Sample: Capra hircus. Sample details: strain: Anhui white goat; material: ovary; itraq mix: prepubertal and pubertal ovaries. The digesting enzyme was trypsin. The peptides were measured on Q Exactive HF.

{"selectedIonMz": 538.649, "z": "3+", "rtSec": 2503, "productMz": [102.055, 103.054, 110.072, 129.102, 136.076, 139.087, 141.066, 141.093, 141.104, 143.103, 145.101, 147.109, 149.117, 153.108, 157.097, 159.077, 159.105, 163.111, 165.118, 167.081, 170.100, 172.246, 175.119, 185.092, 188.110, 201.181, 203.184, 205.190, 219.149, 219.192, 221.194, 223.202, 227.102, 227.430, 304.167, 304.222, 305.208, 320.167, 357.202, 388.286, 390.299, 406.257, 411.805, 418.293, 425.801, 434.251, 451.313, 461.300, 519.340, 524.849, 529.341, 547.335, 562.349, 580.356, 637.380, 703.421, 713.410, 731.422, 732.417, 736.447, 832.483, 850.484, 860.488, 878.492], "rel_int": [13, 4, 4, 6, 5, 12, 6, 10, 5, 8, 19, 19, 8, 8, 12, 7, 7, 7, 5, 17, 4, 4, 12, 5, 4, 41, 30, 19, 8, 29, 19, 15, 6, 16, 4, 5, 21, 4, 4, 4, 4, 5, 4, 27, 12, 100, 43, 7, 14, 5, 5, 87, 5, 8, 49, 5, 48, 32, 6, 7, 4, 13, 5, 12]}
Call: (+304.21)-ELPSFVGEK(+304.21)
Est. probability: 0.99
Modifications: an iTRAQ 8-plex tag on the N-terminus and an iTRAQ 8-plex tag on K9; Formula: C60[13C]14H120N16[15N]2O21; Calculated monoisotopic mass: 1612.9286 Da; Explained intensity: 53%; Precursor neutral mass: 1612.925 Da
Assignments:
* 451.313 = y1
* 580.356 = y2
* 637.380 = y3
* 736.447 = y4
* 434.251 = b1
* 547.335 = b2
* 731.422 = b4
* 878.492 = b5
* 562.349 = y2-H2O
* 713.410 = b4-H2O
* 860.488 = b5-H2O
* 406.257 = a1
* 519.340 = a2
* 703.421 = a4
* 129.102 = int(VG-CO)
* 157.097 = int(VG)
* 167.081 = int(PS-H2O)
* 185.092 = int(PS)
* 102.055 = imm E
* 305.208 = cleaved tag